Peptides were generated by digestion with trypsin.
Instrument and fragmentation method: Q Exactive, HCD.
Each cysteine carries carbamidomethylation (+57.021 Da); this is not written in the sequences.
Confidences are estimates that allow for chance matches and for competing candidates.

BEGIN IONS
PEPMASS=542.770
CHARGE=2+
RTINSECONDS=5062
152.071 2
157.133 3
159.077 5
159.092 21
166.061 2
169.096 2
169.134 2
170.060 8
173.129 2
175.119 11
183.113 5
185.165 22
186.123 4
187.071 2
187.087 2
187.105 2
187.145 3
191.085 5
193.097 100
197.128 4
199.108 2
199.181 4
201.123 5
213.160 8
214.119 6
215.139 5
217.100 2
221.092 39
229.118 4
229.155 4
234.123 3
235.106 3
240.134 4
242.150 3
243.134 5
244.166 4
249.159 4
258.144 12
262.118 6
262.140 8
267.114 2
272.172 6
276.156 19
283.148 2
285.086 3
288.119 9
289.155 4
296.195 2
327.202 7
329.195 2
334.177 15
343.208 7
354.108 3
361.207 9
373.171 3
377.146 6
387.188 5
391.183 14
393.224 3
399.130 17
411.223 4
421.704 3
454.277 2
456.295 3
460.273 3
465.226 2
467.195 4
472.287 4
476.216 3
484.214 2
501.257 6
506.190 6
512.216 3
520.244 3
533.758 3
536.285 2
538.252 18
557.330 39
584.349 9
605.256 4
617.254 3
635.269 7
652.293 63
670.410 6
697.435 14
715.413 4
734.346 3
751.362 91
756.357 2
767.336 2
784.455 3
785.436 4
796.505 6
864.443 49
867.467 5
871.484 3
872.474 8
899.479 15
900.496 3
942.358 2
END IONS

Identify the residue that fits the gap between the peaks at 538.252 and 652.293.
With a residue mass of 114.043, asparagine (N) matches the gap of 114.041.

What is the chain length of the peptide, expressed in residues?
9 residues.

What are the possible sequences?
GYIVNFDEK
Probability: 0.99

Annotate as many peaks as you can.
{"276.16": "y_2", "391.18": "y_3", "538.25": "y_4", "652.29": "y_5", "751.36": "y_6", "864.44": "y_7", "221.09": "b_2", "334.18": "b_3", "258.14": "y_2-H2O", "373.17": "y_3-H2O", "520.24": "y_4-H2O", "635.27": "y_5-NH3", "193.10": "a_2", "185.17": "int. IV-CO", "186.12": "int. VN-CO", "213.16": "int. IV", "214.12": "int. VN", "234.12": "int. NF-CO", "262.12": "int. NF", "327.20": "int. IVN", "377.15": "int. NFD", "476.22": "int. VNFD", "506.19": "int. NFDE"}

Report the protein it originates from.
NADH dehydrogenase (Ubiquinone) (nueM, O66532), residues 47 to 55.

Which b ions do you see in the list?
b2 and b3.

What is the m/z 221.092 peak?
m/z 221.092 is assigned as b_2, that is, the first 2 residues (GY), charge 1+.

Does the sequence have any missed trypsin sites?
There are none.